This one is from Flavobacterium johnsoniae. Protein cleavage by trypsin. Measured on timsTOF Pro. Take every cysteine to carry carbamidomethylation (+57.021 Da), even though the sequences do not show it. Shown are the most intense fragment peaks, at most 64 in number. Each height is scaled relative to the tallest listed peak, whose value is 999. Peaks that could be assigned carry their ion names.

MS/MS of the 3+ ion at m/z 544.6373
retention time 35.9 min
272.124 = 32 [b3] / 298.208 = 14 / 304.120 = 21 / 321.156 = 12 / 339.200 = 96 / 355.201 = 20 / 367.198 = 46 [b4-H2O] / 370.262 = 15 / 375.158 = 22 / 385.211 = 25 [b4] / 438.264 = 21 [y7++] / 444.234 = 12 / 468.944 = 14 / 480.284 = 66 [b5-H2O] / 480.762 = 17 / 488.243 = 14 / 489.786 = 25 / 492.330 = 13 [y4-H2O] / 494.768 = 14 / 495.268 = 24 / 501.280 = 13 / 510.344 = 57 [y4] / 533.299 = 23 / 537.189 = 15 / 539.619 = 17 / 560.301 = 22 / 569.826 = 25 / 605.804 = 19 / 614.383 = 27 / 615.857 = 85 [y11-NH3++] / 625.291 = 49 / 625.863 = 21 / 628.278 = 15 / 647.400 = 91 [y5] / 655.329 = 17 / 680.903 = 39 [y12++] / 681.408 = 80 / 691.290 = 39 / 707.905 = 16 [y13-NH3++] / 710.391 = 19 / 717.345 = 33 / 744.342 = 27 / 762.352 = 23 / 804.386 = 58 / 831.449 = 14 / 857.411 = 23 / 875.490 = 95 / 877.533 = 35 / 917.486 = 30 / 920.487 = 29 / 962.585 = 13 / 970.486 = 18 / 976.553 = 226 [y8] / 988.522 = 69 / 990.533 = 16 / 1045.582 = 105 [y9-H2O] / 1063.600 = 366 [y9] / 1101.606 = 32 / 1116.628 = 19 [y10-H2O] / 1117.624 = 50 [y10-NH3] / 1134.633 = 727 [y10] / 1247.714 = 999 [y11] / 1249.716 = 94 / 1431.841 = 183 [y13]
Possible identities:
* EAAIIASTDLHHLIK (confidence 45%)
* EAAIIASTDLHHLLK (confidence 45%)
The I/L forms fit the peaks equally well.
Measured neutral mass: 1630.890 Da